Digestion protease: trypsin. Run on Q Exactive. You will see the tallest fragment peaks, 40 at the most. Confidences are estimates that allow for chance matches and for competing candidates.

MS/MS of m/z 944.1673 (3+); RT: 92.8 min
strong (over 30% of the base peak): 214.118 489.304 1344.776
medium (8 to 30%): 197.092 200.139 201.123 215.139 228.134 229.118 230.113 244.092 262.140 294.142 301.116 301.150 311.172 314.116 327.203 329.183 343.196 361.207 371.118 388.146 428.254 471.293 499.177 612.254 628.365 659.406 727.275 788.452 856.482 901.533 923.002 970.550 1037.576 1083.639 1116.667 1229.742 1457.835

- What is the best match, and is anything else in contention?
  VNLTQAMVESGDQIDLSKIEGIKVDK
Assignment confidence: secure

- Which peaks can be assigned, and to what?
  - 197.092: b2-NH3
- 200.139: int NL-CO
- 201.123: int LS
- 214.118: b2
- 215.139: int LT
- 228.134: int NL
- 229.118: int VE
- 230.113: int TQ
- 244.092: int DQ
- 262.140: y2
- 301.116: int GDQ
- 301.150: int TQA
- 311.172: int NLT-H2O
- 327.203: b3
- 329.183: int NLT
- 343.196: y3-H2O
- 361.207: y3
- 388.146: int SGDQ
- 428.254: b4
- 471.293: y4-H2O
- 489.304: y4
- 659.406: y6
- 788.452: y7
- 901.533: y8
- 923.002: y17^2
- 1116.667: y10
- 1229.742: y11
- 1344.776: y12

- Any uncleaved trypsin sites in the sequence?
  The number of missed sites is 2: after K18 and K23.

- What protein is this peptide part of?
  Pyrimidine-nucleoside phosphorylase (pdp, A0A0B6ADV4), residues 56 to 81.

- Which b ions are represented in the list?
  b2, b3 and b4.